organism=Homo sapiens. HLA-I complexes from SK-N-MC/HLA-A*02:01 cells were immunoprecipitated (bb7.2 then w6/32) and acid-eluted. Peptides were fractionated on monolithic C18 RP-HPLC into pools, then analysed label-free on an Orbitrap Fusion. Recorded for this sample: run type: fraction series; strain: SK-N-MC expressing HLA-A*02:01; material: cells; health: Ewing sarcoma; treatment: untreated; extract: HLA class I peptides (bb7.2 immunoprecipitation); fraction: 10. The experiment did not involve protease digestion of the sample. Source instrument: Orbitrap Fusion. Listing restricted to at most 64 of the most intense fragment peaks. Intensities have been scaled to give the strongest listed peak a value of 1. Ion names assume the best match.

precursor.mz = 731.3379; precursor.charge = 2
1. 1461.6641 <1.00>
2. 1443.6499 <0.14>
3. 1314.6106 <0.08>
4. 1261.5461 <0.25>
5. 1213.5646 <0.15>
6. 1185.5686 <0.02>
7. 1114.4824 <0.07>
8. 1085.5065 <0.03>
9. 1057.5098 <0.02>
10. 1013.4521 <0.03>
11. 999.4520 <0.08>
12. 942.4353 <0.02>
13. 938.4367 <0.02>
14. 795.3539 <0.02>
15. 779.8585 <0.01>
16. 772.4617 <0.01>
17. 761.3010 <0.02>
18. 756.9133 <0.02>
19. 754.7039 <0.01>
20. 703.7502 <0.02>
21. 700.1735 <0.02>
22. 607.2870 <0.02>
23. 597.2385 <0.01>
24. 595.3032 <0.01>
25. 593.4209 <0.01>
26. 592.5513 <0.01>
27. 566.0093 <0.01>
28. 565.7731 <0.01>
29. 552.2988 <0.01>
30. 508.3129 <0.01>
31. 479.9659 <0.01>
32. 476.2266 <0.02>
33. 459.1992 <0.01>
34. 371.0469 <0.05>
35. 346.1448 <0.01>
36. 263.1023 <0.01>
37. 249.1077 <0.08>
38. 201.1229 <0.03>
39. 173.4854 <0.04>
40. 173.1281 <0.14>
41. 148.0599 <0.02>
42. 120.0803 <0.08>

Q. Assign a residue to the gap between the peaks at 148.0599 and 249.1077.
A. gap=101.0478; residue=threonine (T); residue mass=101.0477

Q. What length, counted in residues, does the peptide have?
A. Length: 12 residues.

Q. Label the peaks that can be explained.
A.
1461.6641  p
1261.5461  y10
1213.5646  b10
173.1281  a2
249.1077  y2
999.4520  y8
1314.6106  b11
120.0803  Imm-F
1114.4824  y9
1085.5065  b9
201.1229  b2
607.2870  b10^2
938.4367  b8
1185.5686  a10
1057.5098  a9
148.0599  y1
942.4353  y7
476.2266  int DGFR
795.3539  y6
263.1023  int FD

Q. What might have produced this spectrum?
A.
1. SIFDGFRDFQTE (99%)

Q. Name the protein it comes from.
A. UBX domain-containing protein 7 (UBXN7, O94888), residues 106 to 117.

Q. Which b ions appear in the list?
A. b2, b8, b9, b10 and b11.